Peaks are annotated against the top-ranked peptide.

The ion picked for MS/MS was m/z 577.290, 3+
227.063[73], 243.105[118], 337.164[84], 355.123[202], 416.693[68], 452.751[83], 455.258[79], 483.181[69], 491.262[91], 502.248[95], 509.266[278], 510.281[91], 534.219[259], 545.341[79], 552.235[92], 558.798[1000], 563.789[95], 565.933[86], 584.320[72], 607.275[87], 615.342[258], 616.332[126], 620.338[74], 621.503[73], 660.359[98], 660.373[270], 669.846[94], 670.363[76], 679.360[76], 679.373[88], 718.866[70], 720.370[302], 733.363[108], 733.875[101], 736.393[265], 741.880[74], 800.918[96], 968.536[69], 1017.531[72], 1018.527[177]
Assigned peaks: b3-H2O at 355.123 | b4-H2O at 483.181 | y12^3 at 491.262 | y8^2 at 509.266 | y4 at 545.341 | y9^2 at 558.798 | y10^2 at 615.342 | y5 at 660.373 | y11-H2O^2 at 670.363 | y11^2 at 679.373 | y12^2 at 736.393 | y13^2 at 800.918 | y8 at 1017.531
Top hit: EENQIVDEIDKLER
P(correct): 99%
Mods: none; Elemental formula: C72H120N20O29; Bond coverage: 8 of 13; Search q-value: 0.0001; Species: Candidatus Lokiarchaeum; Precursor neutral mass: 1728.848 Da; Residues the ladder does not order: D7-I9, K11-R14

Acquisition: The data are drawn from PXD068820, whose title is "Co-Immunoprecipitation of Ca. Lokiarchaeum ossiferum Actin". Source organism: Candidatus Lokiarchaeum ossiferum. The sample: material: formaldehyde-crosslinked cell lysate; treatment: anti-Lokiactin antibody pull-down; extract: immunoprecipitation, on-bead digest. Peptides were produced with trypsin as the protease. Note that the instrument was timsTOF HT.